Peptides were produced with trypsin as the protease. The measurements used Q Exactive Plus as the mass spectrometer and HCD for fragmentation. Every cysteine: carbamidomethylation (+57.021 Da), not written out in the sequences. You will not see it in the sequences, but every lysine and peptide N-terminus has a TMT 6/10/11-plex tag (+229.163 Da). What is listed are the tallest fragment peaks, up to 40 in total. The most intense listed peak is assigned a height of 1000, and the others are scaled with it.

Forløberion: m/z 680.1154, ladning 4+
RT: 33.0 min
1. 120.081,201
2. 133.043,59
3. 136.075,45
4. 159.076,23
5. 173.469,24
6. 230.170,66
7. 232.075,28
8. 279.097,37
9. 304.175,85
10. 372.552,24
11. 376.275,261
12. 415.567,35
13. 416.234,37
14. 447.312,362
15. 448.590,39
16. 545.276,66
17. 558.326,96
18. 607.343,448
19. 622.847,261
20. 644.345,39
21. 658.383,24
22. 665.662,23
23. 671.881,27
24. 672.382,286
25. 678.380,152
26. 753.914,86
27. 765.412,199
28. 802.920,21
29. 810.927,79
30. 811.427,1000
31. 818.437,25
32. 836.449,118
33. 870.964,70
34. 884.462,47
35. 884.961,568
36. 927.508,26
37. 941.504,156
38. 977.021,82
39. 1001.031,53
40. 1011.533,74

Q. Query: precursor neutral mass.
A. From (m/z − 1.00728) × 4 we get 2716.432 Da.

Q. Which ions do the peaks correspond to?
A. y1 376.275, y2 447.312, y3 607.343, y3^2+ 304.175, y4 678.380, y5 765.412, y6 836.449, b2 416.234, b3 545.276, b4 644.345, b6^2+ 558.326, b7^2+ 622.847, b8^2+ 672.382, b9^2+ 753.914, b10^2+ 811.427, b11^2+ 884.961, b12^2+ 941.504, b13^2+ 977.021, y6-H2O 818.437, b10-NH3^2+ 802.920, b14-H2O^2+ 1011.533, internal AS 159.076, internal AC 232.075, internal YD 279.097, Imm-F 120.081, Imm-C(cam) 133.043, Imm-Y 136.075, tag ion 230.170

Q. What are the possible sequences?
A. AN[Deamidated]EVNKEVYDFLASACAK
Reliability: 0.98

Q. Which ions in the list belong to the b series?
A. b2, b3, b4, b6, b7, b8, b9, b10, b11, b12 and b13.